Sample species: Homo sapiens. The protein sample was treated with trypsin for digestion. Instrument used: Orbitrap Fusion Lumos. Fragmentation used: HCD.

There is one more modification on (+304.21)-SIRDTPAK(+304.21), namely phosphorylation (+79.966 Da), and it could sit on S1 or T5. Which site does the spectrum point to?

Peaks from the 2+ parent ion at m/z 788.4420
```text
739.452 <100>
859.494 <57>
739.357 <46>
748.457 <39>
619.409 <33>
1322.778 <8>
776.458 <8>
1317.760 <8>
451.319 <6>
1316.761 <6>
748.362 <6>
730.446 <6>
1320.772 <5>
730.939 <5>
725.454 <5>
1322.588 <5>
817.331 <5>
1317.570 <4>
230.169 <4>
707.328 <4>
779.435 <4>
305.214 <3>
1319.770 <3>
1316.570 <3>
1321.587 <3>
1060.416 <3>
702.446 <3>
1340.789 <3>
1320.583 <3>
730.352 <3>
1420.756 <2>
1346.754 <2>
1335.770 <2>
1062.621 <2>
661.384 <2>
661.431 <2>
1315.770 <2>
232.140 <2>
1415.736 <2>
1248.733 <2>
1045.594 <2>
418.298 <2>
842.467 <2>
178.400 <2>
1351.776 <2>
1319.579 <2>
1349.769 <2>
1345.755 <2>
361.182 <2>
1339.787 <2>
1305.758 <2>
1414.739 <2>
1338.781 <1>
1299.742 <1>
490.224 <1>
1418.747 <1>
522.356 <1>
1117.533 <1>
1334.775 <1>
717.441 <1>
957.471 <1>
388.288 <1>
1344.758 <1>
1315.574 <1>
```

Site: T5. Peptide: (+304.21)-SIRDT(+79.97)PAK(+304.21). Placement on T5 fits b3 at 661.431 and b4 at 776.458; placement on S1 does not.

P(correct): 0.99
Explained peaks:
305.214 tag ion
451.319 y1
522.356 y2
619.409 y3
661.431 b3
702.446 y4-H3PO4
739.452 prec-H3PO4++
748.457 a4
776.458 b4
779.435 prec-H2O++
859.494 b5-H3PO4
957.471 b5